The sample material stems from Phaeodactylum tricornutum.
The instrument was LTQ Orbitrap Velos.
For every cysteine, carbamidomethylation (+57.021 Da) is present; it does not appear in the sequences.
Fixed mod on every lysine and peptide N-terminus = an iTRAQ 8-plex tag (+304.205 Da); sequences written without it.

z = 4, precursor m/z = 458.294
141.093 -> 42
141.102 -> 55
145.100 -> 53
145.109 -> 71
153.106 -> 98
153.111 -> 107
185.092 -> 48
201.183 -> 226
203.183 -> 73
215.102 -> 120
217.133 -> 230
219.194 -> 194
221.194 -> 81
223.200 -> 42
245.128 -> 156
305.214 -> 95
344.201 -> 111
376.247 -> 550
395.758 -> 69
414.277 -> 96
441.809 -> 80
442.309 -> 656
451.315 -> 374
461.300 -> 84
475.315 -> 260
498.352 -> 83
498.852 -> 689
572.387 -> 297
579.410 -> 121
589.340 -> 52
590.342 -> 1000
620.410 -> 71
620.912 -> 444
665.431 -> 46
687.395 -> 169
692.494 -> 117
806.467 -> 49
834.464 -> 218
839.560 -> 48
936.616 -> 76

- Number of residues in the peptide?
  8 residues in total.

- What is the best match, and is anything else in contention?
  AVDPFLKK
Confidence: firm

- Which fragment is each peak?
  internal-VD = 215.102; internal-PF-CO = 217.133; internal-PF = 245.128; intact tag = 305.214; b1 = 376.247; y5^3 = 414.277; y2^2 = 442.309; y1 = 451.315; b2 = 475.315; y3^2 = 498.852; y4^2 = 572.387; b3 = 590.342; y5^2 = 620.912; b4 = 687.395; a5 = 806.467; b5 = 834.464

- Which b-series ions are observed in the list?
  b1, b2, b3, b4 and b5.